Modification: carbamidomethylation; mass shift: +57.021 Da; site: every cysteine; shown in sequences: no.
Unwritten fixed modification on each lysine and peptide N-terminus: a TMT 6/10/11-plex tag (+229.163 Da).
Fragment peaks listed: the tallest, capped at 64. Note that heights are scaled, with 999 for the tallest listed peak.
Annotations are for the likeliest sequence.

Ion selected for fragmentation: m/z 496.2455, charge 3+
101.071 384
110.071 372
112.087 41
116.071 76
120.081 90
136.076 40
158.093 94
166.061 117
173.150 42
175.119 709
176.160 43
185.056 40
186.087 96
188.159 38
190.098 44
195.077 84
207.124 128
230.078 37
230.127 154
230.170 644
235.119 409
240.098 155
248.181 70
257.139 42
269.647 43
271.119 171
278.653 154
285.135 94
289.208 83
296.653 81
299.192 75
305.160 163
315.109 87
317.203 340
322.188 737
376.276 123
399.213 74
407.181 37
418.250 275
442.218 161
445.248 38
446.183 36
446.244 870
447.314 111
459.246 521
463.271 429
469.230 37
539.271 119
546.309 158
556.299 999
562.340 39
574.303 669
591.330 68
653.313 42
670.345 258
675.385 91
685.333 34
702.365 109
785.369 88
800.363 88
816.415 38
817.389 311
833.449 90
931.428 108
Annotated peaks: 175.119 (y1 +R), 322.188 (y2 +F), 459.246 (y3 +H), 230.127 (y3(2+)), 556.299 (y4 +P), 278.653 (y4(2+)), 670.345 (y5 +N), 785.369 (y6 +D), 317.203 (b1 +S), 446.244 (b2 +E), 574.303 (b3 +Q), 702.365 (b4 +Q), 817.389 (b5 +D), 931.428 (b6 +N), 158.093 (y1-17), 305.160 (y2-17), 442.218 (y3-17), 539.271 (y4-17), 653.313 (y5-17), 685.333 (b4-17), 800.363 (b5-17), 289.208 (a1), 418.250 (a2), 546.309 (a3), 207.124 (int PH-28), 230.078 (int DN), 235.119 (int PH), 257.139 (int HF-28), 285.135 (int HF), 101.071 (imm(Q)), 110.071 (imm(H)), 112.087 (imm(R-17)), 120.081 (imm(F)), 230.170 (whole tag)
Proposed sequence: SEQQDNPHFR
ID confidence: very strong, 99%
Other possibilities: -
Calculated monoisotopic mass: 1485.7163 Da
Intensity explained: 79%
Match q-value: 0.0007
From protein: Tetratricopeptide repeat protein 14 (TTC14, Q96N46)
Observed mass: 1485.715 Da
Order not fixed by the main ion series: none

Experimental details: Organism: Homo sapiens. Conditions of this sample: material: lysate mix of HEK293, K-562, HepG2 cells and placenta; method: kinobeads pull-down, TMT labelled. The sample was digested using trypsin.